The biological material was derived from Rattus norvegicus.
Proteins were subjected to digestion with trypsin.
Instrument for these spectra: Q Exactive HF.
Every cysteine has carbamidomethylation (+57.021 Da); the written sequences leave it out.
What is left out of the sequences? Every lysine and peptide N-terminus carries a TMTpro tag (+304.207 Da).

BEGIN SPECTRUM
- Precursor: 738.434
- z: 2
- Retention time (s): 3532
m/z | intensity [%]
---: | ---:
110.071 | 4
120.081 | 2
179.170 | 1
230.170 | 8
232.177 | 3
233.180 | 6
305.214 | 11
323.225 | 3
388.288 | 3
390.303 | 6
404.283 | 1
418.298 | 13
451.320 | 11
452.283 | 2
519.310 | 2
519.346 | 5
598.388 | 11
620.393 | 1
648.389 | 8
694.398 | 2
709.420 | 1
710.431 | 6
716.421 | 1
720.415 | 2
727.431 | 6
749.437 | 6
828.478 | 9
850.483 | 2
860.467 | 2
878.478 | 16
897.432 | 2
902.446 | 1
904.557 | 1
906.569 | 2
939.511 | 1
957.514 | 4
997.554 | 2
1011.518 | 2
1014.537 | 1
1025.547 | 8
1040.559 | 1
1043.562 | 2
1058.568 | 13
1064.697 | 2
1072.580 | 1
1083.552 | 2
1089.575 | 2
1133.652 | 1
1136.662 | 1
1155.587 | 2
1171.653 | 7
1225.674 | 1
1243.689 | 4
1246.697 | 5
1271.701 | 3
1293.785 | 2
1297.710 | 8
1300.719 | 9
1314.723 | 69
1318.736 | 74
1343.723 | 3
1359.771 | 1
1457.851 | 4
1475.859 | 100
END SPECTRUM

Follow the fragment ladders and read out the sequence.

The 2+ precursor at m/z 738.434 corresponds to a neutral mass of 1474.853 Da.

y series, read from the C-terminus, starting from water plus a proton (19.018):
y1 451.320: +432.302 = K(+304.21)
y2 598.388: +147.068 = F
y3 727.431: +129.043 = E
y4 828.478: +101.047 = T
y5 957.514: +129.036 = E
y6 1058.568: +101.054 = T
From the end of the y ladder to the whole peptide (MH+): 417.29 = L/I with the terminal +304.21

The b-ion series, read from the N-terminus, with a start of 1.007 (one proton):
b1 418.298: +417.291 = L/I with the terminal +304.21
b2 519.346: +101.048 = T
b3 648.389: +129.043 = E
b4 749.437: +101.048 = T
b5 878.478: +129.041 = E
b6 1025.547: +147.069 = F
Beyond the last b ion, up to the whole peptide (MH+, less water): 432.30 = K(+304.21)

Match: LTETEFK, calculated mass 1474.853 Da. The mass differences alone cannot distinguish L from I.

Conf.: 0.99
Explained peaks: imm(F) = 120.08 | intact tag = 305.21 | a1+ = 390.30 | b1+ = 418.30 | y1+ = 451.32 | b2+ = 519.35 | y2+ = 598.39 | a3+ = 620.39 | b3+ = 648.39 | y3-H2O+ = 709.42 | y3+ = 727.43 | b4+ = 749.44 | y4+ = 828.48 | a5+ = 850.48 | b5-H2O+ = 860.47 | b5+ = 878.48 | y5-H2O+ = 939.51 | y5+ = 957.51 | a6+ = 997.55 | b6+ = 1025.55 | y6-H2O+ = 1040.56 | y6+ = 1058.57 | parent+ = 1475.86